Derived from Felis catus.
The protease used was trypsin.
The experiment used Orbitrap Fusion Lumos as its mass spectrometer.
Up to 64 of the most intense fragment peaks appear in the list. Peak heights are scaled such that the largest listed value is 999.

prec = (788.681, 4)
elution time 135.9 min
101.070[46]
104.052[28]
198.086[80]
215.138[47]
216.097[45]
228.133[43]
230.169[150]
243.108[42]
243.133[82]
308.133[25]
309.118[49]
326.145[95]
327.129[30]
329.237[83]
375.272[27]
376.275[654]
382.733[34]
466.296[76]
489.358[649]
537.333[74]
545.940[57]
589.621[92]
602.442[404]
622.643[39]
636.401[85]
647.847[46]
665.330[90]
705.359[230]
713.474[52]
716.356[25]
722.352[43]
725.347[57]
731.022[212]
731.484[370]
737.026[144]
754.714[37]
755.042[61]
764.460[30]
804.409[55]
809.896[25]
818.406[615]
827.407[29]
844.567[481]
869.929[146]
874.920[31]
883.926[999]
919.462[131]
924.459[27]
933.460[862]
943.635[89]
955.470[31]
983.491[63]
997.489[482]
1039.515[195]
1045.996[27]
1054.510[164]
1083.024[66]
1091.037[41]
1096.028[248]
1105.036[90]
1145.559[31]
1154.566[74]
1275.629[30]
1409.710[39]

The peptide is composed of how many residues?
23 amino acid residues.

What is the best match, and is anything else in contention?
[TMT6plex]-VHAVQC[Carbamidomethyl]DVRDPEMVQNTVLELIK[TMT6plex], confident, 99%

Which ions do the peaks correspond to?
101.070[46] [Imm-Q]
104.052[28] [Imm-M]
198.086[80] [int. NT-H2O]
215.138[47] [int. LE-CO]
216.097[45] [int. NT]
228.133[43] [int. VQ]
230.169[150] [cleaved tag]
243.108[42] [int. QN]
243.133[82] [int. LE]
308.133[25] [?]
309.118[49] [?]
326.145[95] [?]
327.129[30] [?]
329.237[83] [b1]
375.272[27] [?]
376.275[654] [y1]
382.733[34] [b5^2]
466.296[76] [b2]
489.358[649] [y2]
537.333[74] [b3]
545.940[57] [b12^3]
589.621[92] [b13^3]
602.442[404] [y3]
622.643[39] [b14^3]
636.401[85] [b4]
647.847[46] [b9^2]
665.330[90] [b15^3]
705.359[230] [b10^2]
713.474[52] [y4-H2O]
716.356[25] [?]
722.352[43] [?]
725.347[57] [?]
731.022[212] [?]
731.484[370] [y4]
737.026[144] [b17^3]
754.714[37] [?]
755.042[61] [?]
764.460[30] [b5]
804.409[55] [?]
809.896[25] [b12-NH3^2]
818.406[615] [b12^2]
827.407[29] [?]
844.567[481] [y5]
869.929[146] [?]
874.920[31] [b13-H2O^2]
883.926[999] [b13^2]
919.462[131] [?]
924.459[27] [b14-H2O^2]
933.460[862] [b14^2]
943.635[89] [y6]
955.470[31] [?]
983.491[63] [?]
997.489[482] [b15^2]
1039.515[195] [b7]
1045.996[27] [b16-NH3^2]
1054.510[164] [b16^2]
1083.024[66] [?]
1091.037[41] [?]
1096.028[248] [b17-H2O^2]
1105.036[90] [b17^2]
1145.559[31] [b18-H2O^2]
1154.566[74] [b18^2]
1275.629[30] [b20^2]
1409.710[39] [b10]

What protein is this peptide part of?
2,4-dienoyl-CoA reductase 1 (NADK, A0ABI7YMC4), residues 308 to 330.